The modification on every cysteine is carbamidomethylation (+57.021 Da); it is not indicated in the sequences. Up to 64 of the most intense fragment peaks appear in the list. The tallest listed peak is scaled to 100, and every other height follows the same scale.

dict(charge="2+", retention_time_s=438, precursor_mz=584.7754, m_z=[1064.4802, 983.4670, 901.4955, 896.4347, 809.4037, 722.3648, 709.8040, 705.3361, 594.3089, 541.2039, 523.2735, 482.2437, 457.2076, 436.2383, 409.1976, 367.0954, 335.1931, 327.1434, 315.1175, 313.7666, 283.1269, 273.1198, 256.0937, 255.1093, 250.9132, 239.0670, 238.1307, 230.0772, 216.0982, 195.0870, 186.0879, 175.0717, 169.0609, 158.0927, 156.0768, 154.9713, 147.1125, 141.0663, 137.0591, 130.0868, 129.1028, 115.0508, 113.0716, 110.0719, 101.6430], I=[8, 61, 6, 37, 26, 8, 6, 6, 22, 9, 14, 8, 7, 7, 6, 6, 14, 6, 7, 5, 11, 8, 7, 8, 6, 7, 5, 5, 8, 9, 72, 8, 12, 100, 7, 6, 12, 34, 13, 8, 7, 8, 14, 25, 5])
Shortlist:
1. NASSSQASTSTK (99%)
Modifications: none
Monoisotopic mass: 1167.5368 Da
Bond coverage: 9 of 11
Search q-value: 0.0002
Source protein: Melanoma-associated antigen B2 (MAGEB2, O15479)
Position in protein: 93-104
Fragment annotation: y1-18 (129.10); y1-17 (130.09); y1 (147.11); a2 (158.09); b2-17 (169.06); internal-SS (175.07); b2 (186.09); internal-SQ (216.10); b3-18 (255.11); b3-17 (256.09); b3 (273.12); y3 (335.19); y4 (436.24); y5 (523.27); y6 (594.31); y7-17 (705.34); y7 (722.36); y8 (809.40); y9 (896.43); y10 (983.47)

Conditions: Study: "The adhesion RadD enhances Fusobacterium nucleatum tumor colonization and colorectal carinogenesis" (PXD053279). Material from Homo sapiens was analysed. Experimental condition: strain: HCT116 (prey membrane proteins); material: streptavidin pull-down eluate; genotype: radD deletion F. nucleatum bait; treatment: bait: biotinylated F. nucleatum membrane proteins. Protein cleavage by trypsin. MS instrument: Q Exactive HF | fragmentation: HCD.